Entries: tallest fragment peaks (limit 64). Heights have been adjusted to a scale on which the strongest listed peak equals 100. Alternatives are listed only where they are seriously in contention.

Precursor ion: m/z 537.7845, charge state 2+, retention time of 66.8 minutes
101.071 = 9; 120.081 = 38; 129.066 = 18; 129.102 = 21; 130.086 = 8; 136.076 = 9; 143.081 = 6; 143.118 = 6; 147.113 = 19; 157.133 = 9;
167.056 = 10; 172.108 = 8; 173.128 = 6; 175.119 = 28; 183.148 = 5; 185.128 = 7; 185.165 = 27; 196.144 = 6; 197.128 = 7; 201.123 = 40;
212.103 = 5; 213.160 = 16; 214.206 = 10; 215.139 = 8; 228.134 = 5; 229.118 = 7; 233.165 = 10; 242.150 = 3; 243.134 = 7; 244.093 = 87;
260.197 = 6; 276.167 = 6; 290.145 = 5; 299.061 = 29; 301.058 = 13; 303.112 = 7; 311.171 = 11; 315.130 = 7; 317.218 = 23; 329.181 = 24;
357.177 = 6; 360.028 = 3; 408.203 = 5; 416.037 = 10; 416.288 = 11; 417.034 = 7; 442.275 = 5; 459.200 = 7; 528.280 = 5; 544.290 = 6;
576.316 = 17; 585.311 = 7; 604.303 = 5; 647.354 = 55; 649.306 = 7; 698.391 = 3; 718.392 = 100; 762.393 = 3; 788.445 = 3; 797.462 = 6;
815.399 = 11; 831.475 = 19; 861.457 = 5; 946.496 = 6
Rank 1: AGDIAAC(+57.02)VGLK
Confidence: 0.99
Monoisotopic mass: 1073.5539 Da; Matched intensity: 57%; Measured neutral mass: 1073.554 Da; Residues whose order the peaks leave open: A1-G2
Fragment ions: 147.113 [y1], 260.197 [y2], 317.218 [y3], 416.288 [y4], 576.316 [y5], 647.354 [y6], 718.392 [y7], 831.475 [y8], 946.496 [y9], 129.066 [b2], 244.093 [b3], 357.177 [b4], 129.102 [y1-H2O], 130.086 [y1-NH3], 101.071 [a2], 329.181 [a4], 143.081 [internal AA], 157.133 [internal IA-CO], 185.128 [internal IA], 201.123 [internal DI-CO], 229.118 [internal DI], 303.112 [internal AAC(+57.02)]

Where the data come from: The sample was digested using trypsin. Data acquired on Q Exactive HF.